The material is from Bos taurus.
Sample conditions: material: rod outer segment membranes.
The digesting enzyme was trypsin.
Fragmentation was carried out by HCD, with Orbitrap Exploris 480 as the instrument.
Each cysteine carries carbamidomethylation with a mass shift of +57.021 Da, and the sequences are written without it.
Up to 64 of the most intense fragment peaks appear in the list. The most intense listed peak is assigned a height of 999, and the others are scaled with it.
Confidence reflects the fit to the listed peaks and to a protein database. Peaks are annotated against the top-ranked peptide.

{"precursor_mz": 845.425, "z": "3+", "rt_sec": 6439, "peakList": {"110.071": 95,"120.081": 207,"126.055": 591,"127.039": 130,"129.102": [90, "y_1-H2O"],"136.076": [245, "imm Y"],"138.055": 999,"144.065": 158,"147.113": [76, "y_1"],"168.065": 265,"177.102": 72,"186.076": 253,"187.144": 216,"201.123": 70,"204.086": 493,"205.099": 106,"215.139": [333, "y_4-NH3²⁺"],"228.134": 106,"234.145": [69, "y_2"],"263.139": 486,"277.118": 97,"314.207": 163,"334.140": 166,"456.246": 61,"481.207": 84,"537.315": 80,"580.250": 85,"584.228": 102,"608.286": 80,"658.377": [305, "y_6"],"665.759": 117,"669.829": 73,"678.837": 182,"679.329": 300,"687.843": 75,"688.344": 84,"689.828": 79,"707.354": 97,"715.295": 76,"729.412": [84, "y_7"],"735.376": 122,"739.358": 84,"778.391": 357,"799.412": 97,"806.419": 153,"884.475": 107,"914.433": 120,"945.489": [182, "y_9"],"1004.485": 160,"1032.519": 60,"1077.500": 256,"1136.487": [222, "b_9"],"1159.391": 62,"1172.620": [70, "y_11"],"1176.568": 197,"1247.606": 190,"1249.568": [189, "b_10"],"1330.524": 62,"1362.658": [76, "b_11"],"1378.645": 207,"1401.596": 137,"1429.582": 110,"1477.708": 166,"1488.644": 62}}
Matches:
#1 YTQLREDDDLLNLTDAPDIVSK, probable, 90%
Modified residues: none
Monoisotopic mass: 2533.2548 Da
Intensity explained: 18%
Organism: Bos taurus
Neutral mass: 2533.253 Da